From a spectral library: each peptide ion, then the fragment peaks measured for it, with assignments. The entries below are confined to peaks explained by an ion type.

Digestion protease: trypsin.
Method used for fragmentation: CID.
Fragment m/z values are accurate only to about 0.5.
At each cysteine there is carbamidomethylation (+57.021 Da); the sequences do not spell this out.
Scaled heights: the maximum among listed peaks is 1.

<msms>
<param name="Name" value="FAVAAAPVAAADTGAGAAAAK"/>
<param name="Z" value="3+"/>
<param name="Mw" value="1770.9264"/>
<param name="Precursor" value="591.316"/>
<moz>219.03 289.10 318.10 360.03 389.15 430.99 435.09 460.10 461.12 470.74 488.10 489.14 531.07 532.16 559.18 578.88 598.32 607.20 616.13 617.12 621.39 656.83 671.33 692.44 707.15 717.24 728.24 742.39 777.61 813.38 832.11</moz>
<ab>0.283 0.241 0.293 0.251 0.258 0.185 0.226 0.406 0.154 0.470 0.719 0.209 0.477 0.183 0.288 1.000 0.224 0.204 0.584 0.291 0.206 0.261 0.236 0.324 0.356 0.162 0.320 0.574 0.949 0.436 0.295</ab>
<assignment>"b(2)" "y(3)" "b(3)" "y(4)" "b(4)" "y(5)" "b(10)++" "b(5)" "b(5) iso1" "b(11)++" "y(6)" "y(6) iso1" "b(6)" "b(6) iso1" "y(7)" "b(13)++" "b(14)-H2O++ or y(8)-H2O" "b(14)++" "y(8)" "y(8) iso1" "y(15)++" "y(16)++" "b(16)++" "y(17)++" "b(17)++" "y(9)" "y(18)++" "b(18)++" "y(19)++ or b(19)++" "b(20)++ or y(20)++" "y(10)"</assignment>
</msms>
Reliability: 0.99